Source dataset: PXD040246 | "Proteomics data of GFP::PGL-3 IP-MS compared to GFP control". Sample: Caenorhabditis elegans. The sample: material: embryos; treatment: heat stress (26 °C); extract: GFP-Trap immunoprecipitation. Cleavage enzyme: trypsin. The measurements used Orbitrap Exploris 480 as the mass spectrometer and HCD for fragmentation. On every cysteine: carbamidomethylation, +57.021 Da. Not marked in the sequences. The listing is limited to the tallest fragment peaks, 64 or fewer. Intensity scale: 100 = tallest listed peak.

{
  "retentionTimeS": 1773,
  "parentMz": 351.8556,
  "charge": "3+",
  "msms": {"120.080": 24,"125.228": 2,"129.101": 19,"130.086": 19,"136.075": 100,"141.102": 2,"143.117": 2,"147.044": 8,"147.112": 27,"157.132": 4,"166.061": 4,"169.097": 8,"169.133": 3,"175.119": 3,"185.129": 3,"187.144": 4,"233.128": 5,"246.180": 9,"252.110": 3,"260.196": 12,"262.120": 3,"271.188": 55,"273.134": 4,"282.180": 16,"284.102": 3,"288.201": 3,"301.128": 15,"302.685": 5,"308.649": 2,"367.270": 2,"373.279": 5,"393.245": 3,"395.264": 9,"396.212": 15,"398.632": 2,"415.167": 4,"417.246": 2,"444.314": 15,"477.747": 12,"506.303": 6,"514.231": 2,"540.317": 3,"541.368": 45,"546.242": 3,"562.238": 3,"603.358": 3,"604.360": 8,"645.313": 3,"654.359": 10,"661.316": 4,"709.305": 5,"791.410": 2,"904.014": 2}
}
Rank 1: VYHNFFVK [high]
Mods: none
Theoretical neutral mass: 1052.5444 Da
Intensity explained: 52%
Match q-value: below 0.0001
Protein: Suppressor of Ty 6 homolog (emb-5, P34703)
Precursor neutral mass: 1052.545 Da
Residues whose order the peaks leave open: none
Ions assigned: 136.075 (imm. Y), 147.112 (y1), 120.080 (imm. F), 129.101 (y1-H2O), 130.086 (y1-NH3), 396.212 (y6 2+), 301.128 (internal YH), 477.747 (y7 2+), 654.359 (y5), 246.180 (y2), 661.316 (b5), 273.134 (internal YH-CO), 252.110 (internal HN), 562.238 (internal YHNF), 393.245 (y3), 546.242 (internal HNFF), 540.317 (y4), 262.120 (internal NF), 791.410 (y6), 514.231 (b4)